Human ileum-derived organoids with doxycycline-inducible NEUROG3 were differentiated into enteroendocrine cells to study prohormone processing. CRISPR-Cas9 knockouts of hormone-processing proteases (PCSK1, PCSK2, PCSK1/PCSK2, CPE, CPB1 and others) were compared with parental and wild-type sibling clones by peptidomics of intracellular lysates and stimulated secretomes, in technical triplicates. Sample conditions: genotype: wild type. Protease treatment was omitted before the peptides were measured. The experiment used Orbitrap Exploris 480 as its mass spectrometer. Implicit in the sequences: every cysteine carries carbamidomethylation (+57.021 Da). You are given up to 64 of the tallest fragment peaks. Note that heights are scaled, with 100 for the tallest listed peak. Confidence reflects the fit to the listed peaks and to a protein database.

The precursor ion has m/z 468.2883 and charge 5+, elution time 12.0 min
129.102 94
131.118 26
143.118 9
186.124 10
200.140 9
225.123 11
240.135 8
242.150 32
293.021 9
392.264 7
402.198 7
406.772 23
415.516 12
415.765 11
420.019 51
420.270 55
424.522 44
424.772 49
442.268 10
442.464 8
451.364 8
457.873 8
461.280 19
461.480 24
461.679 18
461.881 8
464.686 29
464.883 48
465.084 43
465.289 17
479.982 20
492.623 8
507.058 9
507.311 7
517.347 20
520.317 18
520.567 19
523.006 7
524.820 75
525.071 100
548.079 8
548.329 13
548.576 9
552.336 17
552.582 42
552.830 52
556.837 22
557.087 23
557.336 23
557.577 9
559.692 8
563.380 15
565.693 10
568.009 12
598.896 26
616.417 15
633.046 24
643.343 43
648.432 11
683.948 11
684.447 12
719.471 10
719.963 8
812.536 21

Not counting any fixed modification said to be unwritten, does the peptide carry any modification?
Negative.

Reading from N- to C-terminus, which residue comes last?
Lysine, K.

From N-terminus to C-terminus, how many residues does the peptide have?
23 residues in total.

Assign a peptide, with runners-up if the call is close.
LQAKSDEKAAVAGKKPVVGKKGK - 0.99

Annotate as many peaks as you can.
129.102 = y1-H2O, 186.124 = y2-H2O, 225.123 = b2-NH3, 242.150 = b2, 402.198 = internal-AKSD, 406.772 = y8^2+, 464.686 = parent-H2O^5+, 464.883 = parent-NH3^5+, 465.084 = parent-NH3^5+ M+1, 465.289 = parent-NH3^5+ M+2, 479.982 = y15^3+, 517.347 = y5, 563.380 = y11^2+, 565.693 = y17^3+, 598.896 = y12^2+, 616.417 = y6, 633.046 = y19^3+, 643.343 = b6, 648.432 = y13^2+, 683.948 = y14^2+, 684.447 = y14^2+ M+1, 719.471 = y15^2+, 812.536 = y8

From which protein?
Large ribosomal subunit protein uL4 (RPL4, P36578), residues 361 to 383.